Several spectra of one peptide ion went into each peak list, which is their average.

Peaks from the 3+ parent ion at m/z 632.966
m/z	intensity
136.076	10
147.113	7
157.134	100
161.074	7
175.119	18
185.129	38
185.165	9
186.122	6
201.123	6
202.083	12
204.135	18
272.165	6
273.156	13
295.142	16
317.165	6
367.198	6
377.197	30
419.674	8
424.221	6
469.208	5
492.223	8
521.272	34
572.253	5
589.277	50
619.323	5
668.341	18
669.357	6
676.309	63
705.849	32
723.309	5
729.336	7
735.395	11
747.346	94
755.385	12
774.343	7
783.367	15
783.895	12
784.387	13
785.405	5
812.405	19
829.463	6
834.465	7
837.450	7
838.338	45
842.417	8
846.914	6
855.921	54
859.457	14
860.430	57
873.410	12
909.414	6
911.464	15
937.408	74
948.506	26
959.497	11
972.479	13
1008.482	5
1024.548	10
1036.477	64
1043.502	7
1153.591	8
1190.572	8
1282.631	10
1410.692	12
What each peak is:
175.119 y1
186.122 b2
272.165 IAS internal
295.142 y5^2+
377.197 y3
492.223 y4
521.272 y10-NH3^2+
572.253 y5-NH3
589.277 y5
676.309 y6
729.336 y7-H2O
747.346 y7
842.417 y8-H2O
860.430 y8
959.497 y9
Match: KGEM(ox)N(deam)FDVVIASPDAMR [confident]
Formula: C80H129N21O28S2 | Explained intensity: 34% | Backbone bonds with an ion: 9 of 16 | From protein: Large ribosomal subunit protein uL1 (rplA, P0A7L0) | Residues: 106-122 | Organism: Escherichia coli

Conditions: Sample source (organism): Escherichia coli. Precursor fragmentation: HCD.